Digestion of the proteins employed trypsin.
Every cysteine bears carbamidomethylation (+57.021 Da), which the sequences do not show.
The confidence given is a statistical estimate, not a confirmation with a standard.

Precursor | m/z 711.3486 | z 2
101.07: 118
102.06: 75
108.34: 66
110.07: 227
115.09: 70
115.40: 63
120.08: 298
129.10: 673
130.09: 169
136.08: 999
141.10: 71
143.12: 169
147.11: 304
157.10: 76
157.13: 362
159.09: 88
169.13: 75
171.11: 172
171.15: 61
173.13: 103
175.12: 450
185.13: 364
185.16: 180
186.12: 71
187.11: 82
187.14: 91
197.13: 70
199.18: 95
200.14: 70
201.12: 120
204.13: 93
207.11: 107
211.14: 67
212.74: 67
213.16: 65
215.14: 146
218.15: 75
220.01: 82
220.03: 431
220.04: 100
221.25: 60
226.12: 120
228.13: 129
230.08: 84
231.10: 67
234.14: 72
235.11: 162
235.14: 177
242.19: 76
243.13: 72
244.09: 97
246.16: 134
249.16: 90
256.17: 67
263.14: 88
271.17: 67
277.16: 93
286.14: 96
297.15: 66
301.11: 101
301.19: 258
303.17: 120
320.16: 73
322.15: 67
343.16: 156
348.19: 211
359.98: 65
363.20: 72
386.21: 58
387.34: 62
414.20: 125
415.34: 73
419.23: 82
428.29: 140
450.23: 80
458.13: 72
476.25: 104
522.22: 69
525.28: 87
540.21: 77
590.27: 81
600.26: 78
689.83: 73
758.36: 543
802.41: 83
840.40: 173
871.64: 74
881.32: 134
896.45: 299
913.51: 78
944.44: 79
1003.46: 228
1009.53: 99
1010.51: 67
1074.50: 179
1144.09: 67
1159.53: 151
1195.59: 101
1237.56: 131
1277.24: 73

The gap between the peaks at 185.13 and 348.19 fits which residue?
A difference of 163.06 is observed; it matches tyrosine (Y), residue mass 163.06.

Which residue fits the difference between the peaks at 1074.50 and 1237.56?
With a residue mass of 163.06, tyrosine (Y) matches the gap of 163.06.

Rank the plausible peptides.
1. ALYAYQ[+0.9840]WSHPGK (prob. 98%)

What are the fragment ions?
147.11: y1 | 204.13: y2 | 301.19: y3 | 525.28: y5 | 840.40: y7 | 1003.46: y8 | 1074.50: y9 | 1237.56: y10 | 185.13: b2 | 348.19: b3 | 419.23: b4 | 129.10: y1-H2O | 130.09: y1-NH3 | 186.12: y2-H2O | 187.11: y2-NH3 | 157.13: a2 | 110.07: immonium H | 136.08: immonium Y | 159.09: immonium W

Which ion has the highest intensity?
That peak, m/z 136.08, is immonium Y: the immonium ion of tyrosine.

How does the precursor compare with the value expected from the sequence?
With a calculated m/z of 711.3461, the error comes to +3.6 ppm.

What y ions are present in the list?
y1, y2, y3, y5, y7, y8, y9 and y10.

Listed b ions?
b2, b3 and b4.